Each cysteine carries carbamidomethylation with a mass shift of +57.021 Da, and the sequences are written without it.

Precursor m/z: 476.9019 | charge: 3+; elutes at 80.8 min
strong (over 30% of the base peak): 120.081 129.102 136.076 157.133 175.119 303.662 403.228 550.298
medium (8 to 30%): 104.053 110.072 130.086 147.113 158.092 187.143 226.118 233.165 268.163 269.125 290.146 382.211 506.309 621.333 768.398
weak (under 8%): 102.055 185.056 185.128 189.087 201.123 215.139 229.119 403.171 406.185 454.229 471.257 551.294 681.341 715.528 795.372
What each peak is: {"104.053": "imm. M", "120.081": "imm. F", "136.076": "imm. Y", "157.133": "int(LA-CO)", "158.092": "a2", "175.119": "y1", "185.128": "int(LA)", "187.143": "int(TL-CO)", "201.123": "int(ID-CO)", "215.139": "int(TL)", "229.119": "int(ID)", "269.125": "b3-H2O", "290.146": "y2", "382.211": "b4-H2O", "403.228": "y3", "454.229": "b5-NH3", "471.257": "b5", "550.298": "y4", "681.341": "y5", "795.372": "y6"}
Peptide matches:
  NATLAYNMFIDR (high)
Modified residues: none
Molecular formula: C63H97N17O19S
Monoisotopic mass: 1427.6867 Da
Cleavages seen: 7 of 11
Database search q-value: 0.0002
Protein: Acetate kinase (ackA, Q8DS57)
Organism: Streptococcus mutans
Measured neutral mass: 1427.684 Da

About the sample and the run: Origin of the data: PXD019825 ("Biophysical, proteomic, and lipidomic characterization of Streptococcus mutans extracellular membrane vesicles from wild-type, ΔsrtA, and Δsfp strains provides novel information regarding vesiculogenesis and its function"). Sampled organism(s): Streptococcus mutans serotype C. Enzyme: trypsin. Instrument for these spectra: Q Exactive HF.